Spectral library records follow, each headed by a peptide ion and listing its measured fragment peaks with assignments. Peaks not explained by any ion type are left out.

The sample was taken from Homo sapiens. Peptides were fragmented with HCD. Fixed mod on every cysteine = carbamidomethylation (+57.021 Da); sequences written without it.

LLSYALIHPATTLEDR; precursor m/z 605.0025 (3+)
110.072	12	imm. H
136.076	5	imm. Y
175.120	11	y1
199.181	66	a2
223.109	10	SY-28 internal
227.176	22	b2
235.120	2	HP internal
251.104	9	SY internal
251.151	6	IH internal
290.147	8	y2
296.199	4	b3-18
314.208	4	b3
322.141	28	SYA internal
348.193	3	YAL internal
364.236	4	LIH internal
435.225	23	LSYA internal
451.735	8	y8^2
511.260	11	y9-18^2
520.260	17	y9^2
530.300	5	b5-18
548.311	8	b5
576.805	3	y10^2
668.867	12	y12^2
734.371	6	y6
750.399	7	y13^2
793.915	33	y14^2
805.405	6	y7
850.456	5	y15^2
884.446	2	y8-18
902.461	100	y8
1039.521	39	y9
1152.606	10	y10
Confidence: 0.99

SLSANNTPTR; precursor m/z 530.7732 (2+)
131.081	8	SA-28 internal
159.076	7	SA internal
173.128	100	a2
175.119	22	y1
201.123	31	b2
270.144	9	b3-18
288.154	5	b3
341.183	4	b4-18
356.194	5	y3-17
373.219	18	y3
421.710	4	y8-18^2
474.268	10	y4
588.310	11	y5
685.326	4	y6-17
702.352	24	y6
773.389	18	y7
842.410	4	y8-18
843.397	6	y8-17
860.421	64	y8
Confidence: 0.99